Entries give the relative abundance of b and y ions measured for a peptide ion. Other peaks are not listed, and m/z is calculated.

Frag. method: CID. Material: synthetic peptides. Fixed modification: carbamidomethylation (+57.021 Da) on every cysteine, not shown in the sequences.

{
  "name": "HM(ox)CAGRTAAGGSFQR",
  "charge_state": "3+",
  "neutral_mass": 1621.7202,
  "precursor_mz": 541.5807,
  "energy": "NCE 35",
  "mz_values": [175.119, 223.070, 225.627, 269.143, 285.102, 287.099, 297.653, 303.178, 326.164, 361.683, 365.150, 397.201, 415.673, 445.132, 447.725, 450.246, 451.192, 486.711, 516.169, 525.776, 537.278, 554.286, 573.191, 587.248, 589.805, 594.299, 651.321, 669.820, 722.358, 724.812, 729.292, 743.338, 793.395, 830.340, 894.443, 901.377, 972.414, 1029.435, 1320.557],
  "intensity_values": [1, 1, 1, 1, 6, 1, 1, 1, 1, 1, 3, 1, 1, 1, 1, 1, 8, 6, 3, 2, 1, 6, 1, 3, 14, 3, 10, 100, 8, 3, 1, 84, 2, 1, 3, 1, 1, 1, 1],
  "assignment": ["y1", "b3^2+", "y3^2+", "y4^2+", "b2", "b5^2+", "y5^2+", "y2", "y6^2+", "y7^2+", "b6^2+", "y8^2+", "b7^2+", "b3", "y9^2+", "y3", "b8^2+", "b9^2+", "b4", "y10^2+", "y4", "y11^2+", "b5", "b12^2+", "y12^2+", "y5", "y6", "y13^2+", "y7", "b14^2+", "b6", "y14^2+", "y8", "b7", "y9", "b8", "b9", "b10", "b13"]
}

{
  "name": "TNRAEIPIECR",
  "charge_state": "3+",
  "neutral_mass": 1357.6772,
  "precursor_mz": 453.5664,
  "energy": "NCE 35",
  "mz_values": [175.119, 186.603, 216.098, 286.643, 289.142, 335.150, 337.668, 343.185, 372.199, 391.711, 394.210, 443.236, 448.253, 464.192, 512.775, 572.279, 572.301, 577.276, 592.790, 629.322, 674.329, 685.363, 782.416, 787.413, 895.500],
  "intensity_values": [1, 1, 1, 1, 1, 3, 100, 29, 1, 11, 4, 1, 1, 10, 1, 10, 10, 6, 1, 1, 32, 60, 1, 1, 1],
  "assignment": ["y1", "b3^2+", "b2", "b5^2+", "y4^2+", "y2", "y5^2+", "b6^2+", "b3", "b7^2+", "y6^2+", "b4", "b8^2+", "y3", "b9^2+", "b5", "y9^2+", "y4", "b10^2+", "y10^2+", "y5", "b6", "b7", "y6", "b8"]
}

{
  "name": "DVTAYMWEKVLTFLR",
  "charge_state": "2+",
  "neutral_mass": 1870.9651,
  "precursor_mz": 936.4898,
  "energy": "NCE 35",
  "mz_values": [288.203, 316.150, 387.187, 435.271, 503.308, 536.319, 550.251, 596.348, 612.292, 649.403, 661.868, 681.291, 719.358, 743.400, 748.472, 792.892, 829.442, 849.434, 867.371, 876.567, 878.976, 996.413, 1005.609, 1124.508, 1191.688, 1223.577, 1322.729, 1336.661, 1437.708, 1485.792, 1556.829, 1584.777, 1657.877, 1697.861],
  "intensity_values": [4, 5, 9, 16, 2, 41, 15, 7, 1, 56, 7, 12, 2, 37, 57, 3, 56, 11, 15, 62, 22, 9, 50, 1, 100, 22, 51, 14, 2, 24, 3, 2, 3, 3],
  "assignment": ["y2", "b3", "b4", "y3", "y8^2+", "y4", "b5", "y9^2+", "b10^2+", "y5", "y10^2+", "b6", "b12^2+", "y11^2+", "y6", "b13^2+", "y13^2+", "b14^2+", "b7", "y7", "y14^2+", "b8", "y8", "b9", "y9", "b10", "y10", "b11", "b12", "y11", "y12", "b13", "y13", "b14"]
}

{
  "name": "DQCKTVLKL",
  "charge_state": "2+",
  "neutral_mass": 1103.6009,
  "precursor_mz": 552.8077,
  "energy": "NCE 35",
  "mz_values": [244.093, 260.197, 266.613, 287.202, 317.137, 351.250, 373.281, 404.123, 423.213, 431.265, 472.349, 487.260, 495.294, 532.218, 573.397, 633.266, 701.492, 732.334, 845.419, 861.523, 973.514, 989.581],
  "intensity_values": [15, 27, 1, 1, 1, 2, 11, 22, 7, 24, 15, 100, 54, 5, 13, 4, 7, 23, 88, 28, 6, 1],
  "assignment": ["b2", "y2", "b4^2+", "y5^2+", "b5^2+", "y6^2+", "y3", "b3", "b7^2+", "y7^2+", "y4", "b8^2+", "y8^2+", "b4", "y5", "b5", "y6", "b6", "b7", "y7", "b8", "y8"]
}

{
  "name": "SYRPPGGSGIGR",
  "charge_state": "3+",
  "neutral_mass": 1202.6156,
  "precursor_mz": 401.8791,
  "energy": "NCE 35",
  "mz_values": [173.116, 175.119, 201.627, 204.106, 232.140, 245.143, 251.103, 273.653, 301.158, 302.164, 329.669, 345.224, 350.690, 358.180, 402.246, 407.204, 430.206, 477.267, 486.749, 489.278, 504.257, 515.259, 546.299, 558.799, 601.309, 603.321, 658.331, 700.374, 715.352, 797.426, 802.384, 859.406],
  "intensity_values": [1, 1, 2, 1, 9, 5, 15, 2, 3, 1, 5, 4, 3, 6, 1, 2, 4, 100, 6, 3, 2, 1, 5, 7, 1, 3, 3, 1, 3, 1, 1, 1],
  "assignment": ["y3^2+", "y1", "y4^2+", "b3^2+", "y2", "y5^2+", "b2", "y6^2+", "b5^2+", "y7^2+", "b6^2+", "y3", "y8^2+", "b7^2+", "y4", "b3", "b9^2+", "y10^2+", "b10^2+", "y5", "b4", "b11^2+", "y6", "y11^2+", "b5", "y7", "b6", "y8", "b7", "y9", "b8", "b9"]
}

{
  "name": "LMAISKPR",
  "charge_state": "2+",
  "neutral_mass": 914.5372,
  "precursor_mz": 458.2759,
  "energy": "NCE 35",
  "mz_values": [175.119, 244.153, 245.132, 272.172, 316.169, 322.694, 336.214, 371.220, 400.267, 401.734, 429.253, 487.299, 516.285, 600.383, 644.380, 671.420, 741.433, 802.460],
  "intensity_values": [51, 13, 30, 18, 45, 6, 79, 22, 62, 87, 17, 95, 9, 40, 4, 100, 46, 8],
  "assignment": ["y1", "y4^2+", "b2", "y2", "b3", "b6^2+", "y6^2+", "b7^2+", "y3", "y7^2+", "b4", "y4", "b5", "y5", "b6", "y6", "b7", "y7"]
}

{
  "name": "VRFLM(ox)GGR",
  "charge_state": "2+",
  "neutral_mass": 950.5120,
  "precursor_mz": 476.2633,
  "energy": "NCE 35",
  "mz_values": [175.119, 218.602, 232.140, 256.177, 275.144, 289.162, 332.186, 348.679, 389.207, 403.245, 436.197, 516.329, 549.281, 663.365, 696.350, 720.386, 777.408, 852.451],
  "intensity_values": [18, 1, 4, 40, 1, 22, 2, 4, 5, 100, 30, 23, 19, 26, 97, 7, 39, 1],
  "assignment": ["y1", "y4^2+", "y2", "b2", "y5^2+", "y3", "b5^2+", "y6^2+", "b7^2+", "b3", "y4", "b4", "y5", "b5", "y6", "b6", "b7", "y7"]
}